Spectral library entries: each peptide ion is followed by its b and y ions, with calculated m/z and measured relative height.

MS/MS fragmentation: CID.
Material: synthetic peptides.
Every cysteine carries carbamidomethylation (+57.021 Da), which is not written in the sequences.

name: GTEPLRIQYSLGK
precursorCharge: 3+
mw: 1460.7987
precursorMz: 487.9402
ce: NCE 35
mass_to_charge: [147.11,159.08,159.11,202.63,204.13,284.16,288.12,317.22,327.68,348.19,384.22,385.17,404.25,448.25,498.26,529.79,539.32,567.31,573.30,587.85,629.84,652.37,654.36,658.35,695.37,702.90,767.44,808.46]
int: [1,4,4,1,1,1,4,1,1,1,1,1,1,3,1,1,2,5,1,100,1,45,1,1,1,1,1,1]
annotation: ["y1","b2","y3++","y4++","y2","y5++","b3","y3","b6++","y6++","b7++","b4","y4","b8++","b5","b9++","y9++","y5","b10++","y10++","b11++","y11++","b6","b12++","y6","y12++","b7","y7"]

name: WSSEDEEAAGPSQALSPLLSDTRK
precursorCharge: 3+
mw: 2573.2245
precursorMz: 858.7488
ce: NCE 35
mass_to_charge: [274.12,303.21,360.21,361.15,404.26,465.27,490.19,508.79,519.29,565.33,600.85,606.32,664.88,708.40,719.40,756.92,785.43,820.95,832.49,863.31,920.99,929.54,934.34,985.51,1016.57,1043.03,1062.40,1129.66,1151.06,1159.45,1194.58,1200.69,1214.57,1246.49,1328.75,1374.54,1415.79,1445.58,1558.67,1569.86,1640.90,1645.70,1711.93]
int: [5,1,4,5,9,14,5,17,4,14,12,15,27,19,16,32,100,65,31,1,41,17,9,11,27,33,10,18,81,2,31,8,21,1,11,8,4,3,3,7,1,2,1]
annotation: ["b2","y2","y6++","b3","y3","y8++","b4","y9++","y4","y10++","y11++","y5","y12++","y13++","y6","y14++","y15++","y16++","y7","b7","y18++","y8","b8","y19++","y9","y20++","b10","y10","y22++","b11","y23++","y11","b23++","b12","y12","b13","y13","b14","b15","y15","y16","b16","y17"]

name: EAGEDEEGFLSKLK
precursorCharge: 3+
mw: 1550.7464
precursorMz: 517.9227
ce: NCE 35
mass_to_charge: [147.11,201.09,238.17,258.11,260.20,294.71,368.24,388.29,396.75,461.27,475.32,502.18,525.80,583.31,588.41,631.22,647.83,676.34,703.33,711.86,735.48,760.26,792.50,817.28,921.54,964.35,1164.47]
int: [1,1,2,1,1,4,2,1,6,10,4,2,19,100,1,1,10,76,2,1,1,1,1,1,1,1,1]
annotation: ["y1","b2","y4++","b3","y2","y5++","y6++","y3","y7++","y8++","y4","b5","y9++","y10++","y5","b6","y11++","y12++","b13++","y13++","y6","b7","y7","b8","y8","b9","b11"]

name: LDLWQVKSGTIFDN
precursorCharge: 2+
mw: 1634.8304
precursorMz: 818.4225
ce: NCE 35
mass_to_charge: [229.12,248.09,342.20,395.16,441.22,442.26,508.24,514.28,528.28,554.79,564.81,609.29,621.35,647.82,656.34,666.31,694.88,704.37,752.40,753.34,755.41,761.88,881.44,883.50,970.54,980.50,1027.56,1108.56,1128.60,1241.69,1294.64,1388.76,1407.73,1503.78,1522.75]
int: [1,1,7,30,2,1,7,1,24,1,2,4,14,12,30,5,17,19,65,36,86,1,100,17,15,66,11,44,23,80,14,9,1,1,1]
annotation: ["b2","y2","b3","y3","y8++","b7++","y4","b9++","b4","y10++","b10++","y5","b11++","y11++","b5","y6","b12++","y12++","b13++","y7","b6","y13++","y8","b7","b8","y9","b9","y10","b10","b11","y11","b12","y12","b13","y13"]

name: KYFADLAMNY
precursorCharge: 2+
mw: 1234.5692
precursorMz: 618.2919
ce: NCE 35
mass_to_charge: [182.08,292.17,296.12,313.15,405.21,427.16,439.23,470.73,498.20,510.27,527.75,611.29,625.30,726.31,738.38,797.35,809.42,940.46,944.42,1054.50,1107.48]
int: [7,4,44,1,3,36,11,9,30,19,47,3,10,11,60,11,81,100,6,55,1]
annotation: ["y1","b2","y2","b5++","b7++","y3","b3","b8++","y4","b4","b9++","y5","b5","y6","b6","y7","b7","b8","y8","b9","y9"]

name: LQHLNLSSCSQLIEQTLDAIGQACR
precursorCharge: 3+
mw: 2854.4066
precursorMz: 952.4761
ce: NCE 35
mass_to_charge: [296.14,303.67,335.15,352.68,360.21,379.21,388.20,406.19,445.71,447.25,492.29,502.25,527.26,534.25,570.78,591.27,606.34,681.33,691.35,704.35,719.42,737.87,775.39,794.41,806.45,812.41,858.44,876.44,890.41,893.48,981.97,1003.50,1025.49,1041.02,1053.51,1069.00,1076.54,1104.55,1125.55,1133.08,1140.55,1161.59,1182.57,1225.62,1232.61,1261.14,1307.64,1341.15,1361.65,1371.67,1381.69,1474.73,1494.77,1587.82,1623.82,1802.91]
int: [1,2,8,1,11,2,5,10,4,10,7,10,9,25,6,85,17,8,3,42,20,7,29,22,21,15,14,24,63,26,9,45,15,26,19,17,40,13,17,100,10,28,9,35,24,21,10,17,21,5,11,3,16,2,3,1]
annotation: ["y5++","b5++","y2","y6++","b6++","b3","y7++","y3","y8++","b8++","b4","y9++","b9++","y4","b10++","y5","b5","y12++","b12++","y6","b6","y13++","y7","y14++","b7","b14++","y15++","b15++","y8","b8","y17++","y9","y18++","b18++","b9","y19++","b19++","y10","y20++","b20++","b10","b21++","y21++","b22++","y11","b23++","y23++","b24++","y12","y24++","b12","y13","b13","y14","b14","y16"]

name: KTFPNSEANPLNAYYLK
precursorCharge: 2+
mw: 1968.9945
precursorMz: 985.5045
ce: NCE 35
mass_to_charge: [377.22,423.26,438.22,474.27,491.27,495.24,548.30,586.32,588.31,600.31,648.34,657.33,657.36,675.35,691.85,692.85,771.40,774.38,797.40,804.39,855.91,870.93,875.43,884.49,912.45,921.46,981.54,989.47,1086.52,1095.58,1166.62,1199.61,1295.66,1313.65,1382.70,1384.69,1496.74,1547.75,1593.79,1710.81,1740.86,1823.90,1841.91]
int: [12,26,2,8,2,4,4,38,9,12,3,36,36,10,3,38,28,17,81,23,13,100,19,9,25,38,1,7,4,51,73,20,19,27,23,22,19,29,98,22,9,14,8]
annotation: ["b3","y3","b8++","b4","y8++","b9++","y9++","y4","b5","b11++","y11++","b12++","y5","b6","y12++","b13++","y6","b14++","y14++","b7","b15++","y15++","b8","y7","b16++","y16++","y8","b9","b10","y9","y10","b11","y11","b12","y12","b13","y13","b14","y14","b15","y15","b16","y16"]

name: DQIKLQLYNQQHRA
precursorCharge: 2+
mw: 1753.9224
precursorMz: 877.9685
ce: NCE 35
mass_to_charge: [244.09,246.16,357.18,383.21,420.25,485.27,511.27,515.26,579.29,598.36,635.84,639.33,699.88,726.41,753.38,755.39,756.43,820.46,833.44,839.50]
int: [1,1,5,5,1,2,7,1,3,10,3,9,25,7,19,3,11,100,43,9]
annotation: ["b2","y2","b3","y3","b7++","b4","y4","y8++","y9++","b5","y10++","y5","y11++","b6","y6","b12++","y12++","y13++","b13++","b7"]

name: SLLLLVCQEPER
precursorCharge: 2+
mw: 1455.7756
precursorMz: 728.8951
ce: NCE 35
mass_to_charge: [304.16,314.21,401.21,409.68,427.29,459.21,515.75,530.26,540.38,572.29,628.84,639.44,658.32,685.38,799.47,818.35,917.41,927.53,1030.50,1056.58,1143.58,1153.63,1256.67,1282.67,1369.75]
int: [1,18,70,16,20,1,2,40,33,13,24,40,27,1,14,100,84,20,46,56,13,1,2,5,1]
annotation: ["y2","b3","y3","y6++","b4","y7++","y8++","y4","b5","y9++","y10++","b6","y5","y11++","b7","y6","y7","b8","y8","b9","y9","b10","y10","b11","y11"]